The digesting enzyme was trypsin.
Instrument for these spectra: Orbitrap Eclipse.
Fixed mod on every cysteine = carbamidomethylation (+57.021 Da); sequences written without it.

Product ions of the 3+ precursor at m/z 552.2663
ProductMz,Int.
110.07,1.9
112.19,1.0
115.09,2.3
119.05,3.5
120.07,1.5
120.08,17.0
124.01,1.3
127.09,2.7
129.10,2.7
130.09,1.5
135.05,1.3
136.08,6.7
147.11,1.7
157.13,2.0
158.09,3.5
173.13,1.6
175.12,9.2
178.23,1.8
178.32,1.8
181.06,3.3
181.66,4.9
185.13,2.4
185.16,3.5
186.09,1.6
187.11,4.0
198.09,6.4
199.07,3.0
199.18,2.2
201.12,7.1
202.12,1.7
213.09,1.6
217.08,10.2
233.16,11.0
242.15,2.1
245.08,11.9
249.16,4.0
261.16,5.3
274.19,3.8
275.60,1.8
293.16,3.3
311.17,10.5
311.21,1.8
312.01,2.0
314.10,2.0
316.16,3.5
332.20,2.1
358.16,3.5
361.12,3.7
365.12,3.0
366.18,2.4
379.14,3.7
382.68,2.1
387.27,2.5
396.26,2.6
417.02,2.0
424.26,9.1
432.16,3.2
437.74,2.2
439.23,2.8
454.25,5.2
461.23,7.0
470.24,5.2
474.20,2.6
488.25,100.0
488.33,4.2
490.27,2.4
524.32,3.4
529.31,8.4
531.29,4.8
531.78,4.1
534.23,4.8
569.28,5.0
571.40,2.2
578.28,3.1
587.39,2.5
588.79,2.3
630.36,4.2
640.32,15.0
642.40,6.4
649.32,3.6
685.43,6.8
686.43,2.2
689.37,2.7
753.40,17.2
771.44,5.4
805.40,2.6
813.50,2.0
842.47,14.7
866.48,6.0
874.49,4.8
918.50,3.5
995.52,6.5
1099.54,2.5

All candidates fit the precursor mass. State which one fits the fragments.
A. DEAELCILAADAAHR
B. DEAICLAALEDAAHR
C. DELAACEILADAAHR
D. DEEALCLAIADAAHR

C, i.e. DELAACEILADAAHR. The b and y ion matches total 5 for A, 4 for B, 11 for C and 6 for D.

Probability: 0.99
Identified fragments: y1 = 175.12; y4 = 454.25; y5 = 569.28; y6 = 640.32; y7 = 753.40; y8 = 866.48; y9 = 995.52; y10 2+ = 578.28; y12 2+ = 649.32; b2 = 245.08; b3 = 358.16; y1-NH3 = 158.09; a2 = 217.08; int. ACE = 361.12; int. ACEI = 474.20; imm H = 110.07
Another precursor seems to contribute: FLAELGSLPR (2+), giving b2 = 261.16; y5 = 529.31; y6 = 642.40; y7 = 771.44; y8 = 842.47